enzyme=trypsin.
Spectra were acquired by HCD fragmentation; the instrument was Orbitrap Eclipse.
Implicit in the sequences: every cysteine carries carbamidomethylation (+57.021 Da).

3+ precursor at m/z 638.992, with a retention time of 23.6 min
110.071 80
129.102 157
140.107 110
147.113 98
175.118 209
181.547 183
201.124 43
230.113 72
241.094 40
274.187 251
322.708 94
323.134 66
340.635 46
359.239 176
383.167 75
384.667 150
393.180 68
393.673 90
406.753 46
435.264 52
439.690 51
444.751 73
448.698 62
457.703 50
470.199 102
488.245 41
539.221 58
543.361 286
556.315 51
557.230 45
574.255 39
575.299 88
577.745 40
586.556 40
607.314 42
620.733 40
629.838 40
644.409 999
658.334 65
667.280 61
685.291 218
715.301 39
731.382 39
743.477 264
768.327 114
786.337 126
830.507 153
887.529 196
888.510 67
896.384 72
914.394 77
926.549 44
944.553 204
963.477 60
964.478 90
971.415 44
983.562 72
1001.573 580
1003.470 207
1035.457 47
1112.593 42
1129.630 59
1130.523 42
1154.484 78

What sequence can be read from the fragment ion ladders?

The neutral mass calculated from the precursor m/z 638.992 and charge 3+ is 1913.954 Da.

We read the y series from the C-terminus, starting from water plus a proton (19.018):
y1 175.118: +156.100 = R
y 359.239: +184.121 = a gap, perhaps A + L/I
y 543.361: +184.122 = a gap, perhaps A + L/I
y 644.409: +101.048 = T
y 743.477: +99.068 = V
y 830.507: +87.030 = S
y 887.529: +57.022 = G
y 944.553: +57.024 = G
y 1001.573: +57.020 = G
y 1129.630: +128.057 = Q
Going from the last y ion to the whole peptide (MH+): 785.33 = unidentified residues

b ladder as read from the N-terminus, with a proton (1.007) as the base:
b 383.167: +382.160 = unidentified residues
b 470.199: +87.032 = S
b 557.230: +87.031 = S
b 685.291: +128.061 = Q
b 786.337: +101.046 = T
b 914.394: +128.057 = Q
b 971.415: +57.021 = G

Sequence with mass gaps: [382.160]SSQTQGGGSVT[184.122][184.121]R.

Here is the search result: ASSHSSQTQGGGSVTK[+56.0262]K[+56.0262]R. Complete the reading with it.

- ASSH: calculated 382.160, observed 382.160
- K[+56.0262]: calculated 184.121, observed 184.122
- K[+56.0262]: calculated 184.121, observed 184.121
Total: 1913.956 Da calculated, 1913.954 Da from the precursor.

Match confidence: strong
Peak labels:
175.118 y1
359.239 y2
543.361 y3
644.409 y4
322.708 y4(2+)
743.477 y5
830.507 y6
887.529 y7
944.553 y8
1001.573 y9
1129.630 y10
383.167 b4
470.199 b5
557.230 b6
685.291 b7
786.337 b8
393.673 b8(2+)
914.394 b9
457.703 b9(2+)
971.415 b10
406.753 y6-H2O(2+)
435.264 y7-H2O(2+)
926.549 y8-H2O
983.562 y9-H2O
556.315 y10-H2O(2+)
539.221 b6-H2O
667.280 b7-H2O
768.327 b8-H2O
384.667 b8-H2O(2+)
896.384 b9-H2O
448.698 b9-H2O(2+)
1154.484 b13-H2O
577.745 b13-H2O(2+)
201.124 int VT
230.113 int QT
110.071 immonium H